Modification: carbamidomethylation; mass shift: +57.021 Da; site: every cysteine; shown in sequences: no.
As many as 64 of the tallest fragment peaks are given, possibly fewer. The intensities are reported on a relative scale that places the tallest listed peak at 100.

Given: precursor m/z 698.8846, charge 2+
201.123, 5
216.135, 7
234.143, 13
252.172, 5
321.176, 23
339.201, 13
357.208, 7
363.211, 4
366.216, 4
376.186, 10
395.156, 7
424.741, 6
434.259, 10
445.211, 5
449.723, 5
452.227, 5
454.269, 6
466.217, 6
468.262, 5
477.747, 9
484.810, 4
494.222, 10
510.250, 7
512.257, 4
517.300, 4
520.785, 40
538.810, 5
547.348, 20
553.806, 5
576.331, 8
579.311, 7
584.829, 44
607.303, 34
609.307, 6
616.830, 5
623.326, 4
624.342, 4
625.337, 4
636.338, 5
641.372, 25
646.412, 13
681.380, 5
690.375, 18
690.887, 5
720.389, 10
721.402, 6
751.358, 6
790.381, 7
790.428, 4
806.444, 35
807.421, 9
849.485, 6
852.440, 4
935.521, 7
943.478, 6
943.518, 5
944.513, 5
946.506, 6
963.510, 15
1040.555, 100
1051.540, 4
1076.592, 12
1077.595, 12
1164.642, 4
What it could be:
- DLKPHCVLLSSK - 0.99
Calculated mass: 1395.7544 Da | Precursor error: +0.2 ppm | Explained intensity: 74% | Bonds covered: 10 of 11 | Order not shown by the fragments: S11-K12
Labelled peaks: 234.143 y2 | 321.176 y3 | 434.259 y4 | 547.348 y5 | 646.412 y6 | 806.444 y7 | 943.518 y8 | 1040.555 y9 | 520.785 y9 2+ | 584.829 y10 2+ | 641.372 y11 2+ | 357.208 b3 | 454.269 b4 | 751.358 b6 | 376.186 b6 2+ | 963.510 b8 | 1076.592 b9 | 538.810 b9 2+ | 216.135 y2-H2O | 339.201 b3-H2O | 616.830 b11-H2O 2+ | 201.123 a2 | 690.375 precursor-NH3 2+ | 363.211 int(KPH) | 494.222 int(PHCV) | 510.250 int(HCVL) | 607.303 int(PHCVL) | 720.389 int(PHCVLL) | 944.513 y8 isotope | 1077.595 b9 isotope

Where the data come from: The specimen is from Adineta vaga. Sample conditions: material: whole animal soluble protein extract. The digestion used trypsin. Tandem mass spectra were obtained on timsTOF Pro.